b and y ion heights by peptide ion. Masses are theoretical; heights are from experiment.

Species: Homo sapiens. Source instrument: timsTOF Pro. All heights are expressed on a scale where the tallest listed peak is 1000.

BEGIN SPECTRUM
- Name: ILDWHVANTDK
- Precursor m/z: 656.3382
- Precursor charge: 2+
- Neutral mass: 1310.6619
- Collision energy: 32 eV
Ion m/z	Abundance	assignment
528.282	1000	b4
1198.585	904	y10
784.395	852	y7
477.230	843	y4
665.341	843	b5
227.175	756	b2
548.267	730	y5
647.336	705	y6
342.202	669	b3
1085.501	644	y9
835.446	522	b7
1165.564	443	b10
949.489	261	b8
END SPECTRUM

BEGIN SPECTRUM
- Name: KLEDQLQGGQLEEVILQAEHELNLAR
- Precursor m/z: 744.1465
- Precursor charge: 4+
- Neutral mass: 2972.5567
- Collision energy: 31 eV
Ion m/z	Abundance	assignment
939.010	1000	y16²⁺
703.891	750	y12²⁺
817.947	703	y14²⁺
727.398	546	b6
882.468	515	y15²⁺
969.500	459	b9
549.283	393	b10²⁺
855.457	390	b7
1031.550	345	y18²⁺
590.807	316	y10²⁺
426.738	300	y7²⁺
715.410	300	y6
912.479	297	b8
371.229	294	b3
605.825	284	b11²⁺
734.868	279	b13²⁺
753.425	273	y13²⁺
670.346	271	b12²⁺
784.402	271	b14²⁺
473.283	255	y4
647.349	247	y11²⁺
1003.039	241	y17²⁺
491.259	236	y8²⁺
486.256	228	b4
364.203	225	b6²⁺
840.944	225	b15²⁺
1061.555	218	b19²⁺
526.778	210	y9²⁺
1124.090	210	y20²⁺
852.469	204	y7
485.254	196	b9²⁺
428.232	194	b7²⁺
1060.061	175	y19²⁺
456.743	172	b8²⁺
1194.606	172	b21²⁺
897.486	162	b16²⁺
1180.607	162	y10
1097.559	159	b10
1210.643	146	b11
1293.691	138	y11
614.314	125	b5
1052.548	111	y9
END SPECTRUM

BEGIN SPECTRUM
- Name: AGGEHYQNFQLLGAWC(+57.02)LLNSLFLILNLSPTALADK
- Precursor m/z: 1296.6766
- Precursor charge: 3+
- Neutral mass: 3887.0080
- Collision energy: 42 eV
Ion m/z	Abundance	assignment
517.298	1000	y5
715.398	685	y7
973.454	629	b17²⁺
915.515	593	y9
1515.878	556	y14
1142.642	222	y11
END SPECTRUM

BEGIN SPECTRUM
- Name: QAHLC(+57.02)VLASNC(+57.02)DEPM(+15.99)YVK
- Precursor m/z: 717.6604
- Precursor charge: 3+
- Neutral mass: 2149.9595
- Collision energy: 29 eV
Ion m/z	Abundance	assignment
709.345	1000	b6
610.277	644	b5
447.237	640	b8²⁺
449.205	632	y7²⁺
893.466	617	b8
980.498	597	b9
782.375	581	y6
411.718	494	b7²⁺
305.642	486	b5²⁺
409.245	486	y3
586.242	478	y9²⁺
822.429	466	b7
529.220	455	y8²⁺
1094.541	451	b10
953.400	435	b16²⁺
627.790	419	b11²⁺
1258.508	407	y10
337.162	395	b3
629.758	391	y10²⁺
665.276	383	y11²⁺
1057.433	383	y8
897.402	360	y7
246.181	356	y2
685.303	336	b12²⁺
653.333	332	y5
355.176	328	b6²⁺
721.818	308	y12²⁺
547.774	281	b10²⁺
851.368	273	y14²⁺
490.753	265	b9²⁺
749.824	265	b13²⁺
1002.934	265	b17²⁺
871.868	249	b15²⁺
976.439	233	y16²⁺
1329.545	202	y11
556.280	190	y4
450.246	103	b4
1171.476	79	y9
END SPECTRUM

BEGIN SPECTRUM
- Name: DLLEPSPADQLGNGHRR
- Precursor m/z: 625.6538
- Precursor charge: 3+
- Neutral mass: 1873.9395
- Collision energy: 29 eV
Ion m/z	Abundance	assignment
880.464	1000	y16²⁺
655.330	778	b6
1066.505	778	b10
823.420	722	b8
809.449	580	y7
696.365	563	y6
405.228	452	y7²⁺
568.298	405	b5
1179.589	373	b11
END SPECTRUM

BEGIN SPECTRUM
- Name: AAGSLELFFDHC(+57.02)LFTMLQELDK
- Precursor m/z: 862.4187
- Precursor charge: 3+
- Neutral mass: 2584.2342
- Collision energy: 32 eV
Ion m/z	Abundance	assignment
731.345	1000	b13²⁺
1106.016	803	b19²⁺
1150.061	727	y18²⁺
1093.518	701	y17²⁺
1028.997	624	y16²⁺
674.803	615	b12²⁺
642.346	590	b7
745.409	487	y6
825.387	359	y13²⁺
876.450	291	y7
END SPECTRUM

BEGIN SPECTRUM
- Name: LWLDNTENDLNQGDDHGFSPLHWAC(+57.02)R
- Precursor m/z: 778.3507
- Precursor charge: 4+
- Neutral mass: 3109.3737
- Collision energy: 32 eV
Ion m/z	Abundance	assignment
413.255	1000	b3
365.166	767	y5²⁺
592.266	723	y4
891.892	636	y15²⁺
300.171	597	b2
741.838	597	y12²⁺
615.795	539	y10²⁺
939.462	539	y7
513.751	524	y8²⁺
948.913	417	y16²⁺
827.863	403	y14²⁺
587.285	369	y9²⁺
1184.512	340	y20²⁺
1367.643	320	y11
729.325	315	y5
940.906	301	b16²⁺
528.282	296	b4
1101.485	238	b9
335.150	219	y2
743.372	170	b6
1119.990	136	y19²⁺
406.187	102	y3
END SPECTRUM

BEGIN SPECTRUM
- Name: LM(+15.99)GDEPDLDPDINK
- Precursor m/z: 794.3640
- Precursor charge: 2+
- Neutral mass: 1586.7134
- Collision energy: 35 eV
Ion m/z	Abundance	assignment
261.127	1000	b2
1002.408	740	b9
586.320	679	y5
1327.572	634	b12
1270.580	534	y11
562.218	527	b5
701.346	527	y6
814.430	443	y7
1026.510	443	y9
433.175	321	b4
887.382	183	b8
END SPECTRUM

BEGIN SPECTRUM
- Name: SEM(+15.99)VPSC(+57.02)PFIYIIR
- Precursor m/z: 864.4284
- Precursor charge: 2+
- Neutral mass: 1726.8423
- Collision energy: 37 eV
Ion m/z	Abundance	assignment
1265.671	1000	y10
364.117	858	b3
564.350	756	y4
677.434	756	y5
807.301	630	b7
463.186	527	b4
824.503	449	y6
1168.618	449	y9
647.271	441	b6
288.203	433	y2
921.556	346	y7
END SPECTRUM

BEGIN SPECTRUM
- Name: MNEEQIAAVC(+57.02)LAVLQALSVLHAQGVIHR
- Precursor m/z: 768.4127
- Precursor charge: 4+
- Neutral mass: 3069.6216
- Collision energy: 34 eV
Ion m/z	Abundance	assignment
963.076	1000	y18²⁺
665.391	737	y12²⁺
821.481	585	y15²⁺
906.534	484	y17²⁺
709.410	479	y6
608.849	465	y11²⁺
764.939	428	y14²⁺
745.319	401	b6
1429.681	392	b13
581.352	341	y5
986.461	336	b9
700.910	304	y13²⁺
871.015	286	y16²⁺
887.393	203	b8
END SPECTRUM

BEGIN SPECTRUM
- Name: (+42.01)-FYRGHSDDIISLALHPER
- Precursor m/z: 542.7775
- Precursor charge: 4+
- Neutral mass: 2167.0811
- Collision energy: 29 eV
Ion m/z	Abundance	assignment
538.273	1000	y4
801.915	857	y14²⁺
815.915	752	b14²⁺
304.162	692	y2
566.272	684	b4
453.199	646	b7²⁺
759.373	609	b13²⁺
830.426	586	y15²⁺
723.854	556	b12²⁺
703.331	526	b5
997.492	519	b17²⁺
509.251	421	b3
518.301	414	y9²⁺
905.390	143	b7
END SPECTRUM

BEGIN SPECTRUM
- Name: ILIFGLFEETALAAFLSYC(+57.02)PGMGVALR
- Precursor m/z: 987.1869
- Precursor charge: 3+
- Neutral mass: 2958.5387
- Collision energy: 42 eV
Ion m/z	Abundance	assignment
400.726	1000	y8²⁺
562.273	894	y10²⁺
227.175	867	b2
487.328	775	b4
544.349	761	b5
804.502	761	b7
480.741	702	y9²⁺
340.259	682	b3
800.445	596	y8
646.370	550	y6
1418.793	510	b13
960.475	497	y9
359.240	470	y3
703.392	464	y7
735.865	398	y13²⁺
1208.606	371	y22²⁺
949.487	338	y18²⁺
1210.571	311	y11
1123.539	298	y10
1234.672	258	b11
515.330	238	y5
1163.635	225	b10
1323.655	126	y12
END SPECTRUM

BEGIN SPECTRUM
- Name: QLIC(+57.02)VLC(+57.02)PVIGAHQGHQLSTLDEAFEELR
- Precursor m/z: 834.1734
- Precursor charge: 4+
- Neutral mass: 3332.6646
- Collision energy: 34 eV
Ion m/z	Abundance	assignment
614.333	1000	b5
347.182	806	y5²⁺
764.394	723	y6
355.234	694	b3
1005.487	500	y17²⁺
1008.463	500	y8
693.357	454	y5
887.448	445	b7
893.436	398	y7
1121.547	370	y9
1304.135	324	y23²⁺
1224.119	250	y22²⁺
727.417	232	b6
1083.569	185	b9
END SPECTRUM

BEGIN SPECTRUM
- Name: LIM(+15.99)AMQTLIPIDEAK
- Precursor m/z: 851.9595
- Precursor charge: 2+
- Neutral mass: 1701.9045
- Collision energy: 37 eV
Ion m/z	Abundance	assignment
805.395	1000	b7
672.356	927	y6
347.193	646	y3
1127.631	613	y10
445.248	580	b4
462.219	533	y4
1128.616	520	b10
374.211	513	b3
1031.563	513	b9
576.288	487	b5
918.479	453	b8
999.572	427	y9
1329.708	400	y12
898.524	387	y8
575.304	313	y5
704.347	300	b6
785.440	273	y7
1258.671	240	y11
END SPECTRUM